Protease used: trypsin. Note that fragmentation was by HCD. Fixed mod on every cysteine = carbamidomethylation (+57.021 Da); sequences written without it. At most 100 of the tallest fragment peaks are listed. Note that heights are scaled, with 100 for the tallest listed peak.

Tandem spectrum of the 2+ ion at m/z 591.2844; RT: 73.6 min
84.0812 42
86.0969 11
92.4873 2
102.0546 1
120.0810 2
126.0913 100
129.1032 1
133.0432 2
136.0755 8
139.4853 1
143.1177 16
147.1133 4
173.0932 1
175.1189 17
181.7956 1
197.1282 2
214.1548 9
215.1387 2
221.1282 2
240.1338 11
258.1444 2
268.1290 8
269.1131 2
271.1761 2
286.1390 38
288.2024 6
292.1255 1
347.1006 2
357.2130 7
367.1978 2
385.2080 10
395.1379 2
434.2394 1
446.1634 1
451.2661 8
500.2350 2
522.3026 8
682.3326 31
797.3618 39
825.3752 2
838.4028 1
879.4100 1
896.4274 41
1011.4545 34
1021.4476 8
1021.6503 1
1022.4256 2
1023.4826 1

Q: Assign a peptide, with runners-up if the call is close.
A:
- [+42.0106]-KDVDCAYLR (99%)

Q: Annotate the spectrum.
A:
m/z 175.1189: y1
m/z 288.2024: y2
m/z 451.2661: y3
m/z 522.3026: y4
m/z 682.3326: y5
m/z 797.3618: y6
m/z 896.4274: y7
m/z 1011.4545: y8
m/z 286.1390: b2
m/z 385.2080: b3
m/z 500.2350: b4
m/z 271.1761: y2-NH3
m/z 434.2394: y3-NH3
m/z 879.4100: y7-NH3
m/z 268.1290: b2-H2O
m/z 269.1131: b2-NH3
m/z 367.1978: b3-H2O
m/z 143.1177: a1
m/z 258.1444: a2
m/z 357.2130: a3
m/z 347.1006: DCA internal
m/z 395.1379: CAY internal
m/z 84.0812: Imm-K-NH3
m/z 86.0969: Imm-L/I
m/z 133.0432: Imm-C(cam)
m/z 136.0755: Imm-Y

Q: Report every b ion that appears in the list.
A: b2, b3 and b4.

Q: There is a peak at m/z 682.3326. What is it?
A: The signal at m/z 682.3326 is annotated y5: the last 5 residues (CAYLR), charge 1+.